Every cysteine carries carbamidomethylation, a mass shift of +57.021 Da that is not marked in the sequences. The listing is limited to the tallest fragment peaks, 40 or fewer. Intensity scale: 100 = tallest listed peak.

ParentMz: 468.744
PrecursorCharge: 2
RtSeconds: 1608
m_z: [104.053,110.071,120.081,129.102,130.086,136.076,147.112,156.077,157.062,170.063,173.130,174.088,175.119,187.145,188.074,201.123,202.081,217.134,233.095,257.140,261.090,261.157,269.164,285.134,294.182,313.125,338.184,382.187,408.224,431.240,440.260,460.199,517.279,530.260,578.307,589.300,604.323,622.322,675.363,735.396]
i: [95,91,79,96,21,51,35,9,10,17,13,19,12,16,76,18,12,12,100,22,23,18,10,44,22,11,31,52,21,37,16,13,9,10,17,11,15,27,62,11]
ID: NSLDVFNK (confidence 0.99)
Mods: none
Chemical formula: C41H65N11O14
Matched intensity: 27%
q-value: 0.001
Observed mass: 935.473 Da
Residues the ladder does not order: N1-S2, D4-V5
Fragment ions: y(1)-H2O at 129.102, imm F at 120.081, y(1) at 147.112, y(5) at 622.322, y(3) at 408.224, y(1)-NH3 at 130.086, a(2) at 174.088, y(2) at 261.157, b(2) at 202.081, y(6) at 735.396

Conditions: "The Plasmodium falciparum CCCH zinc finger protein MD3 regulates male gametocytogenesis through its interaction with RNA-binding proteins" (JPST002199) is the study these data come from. Experimental condition: organism: Plasmodium falciparum. Digestion: trypsin. Fragment ions were generated by HCD.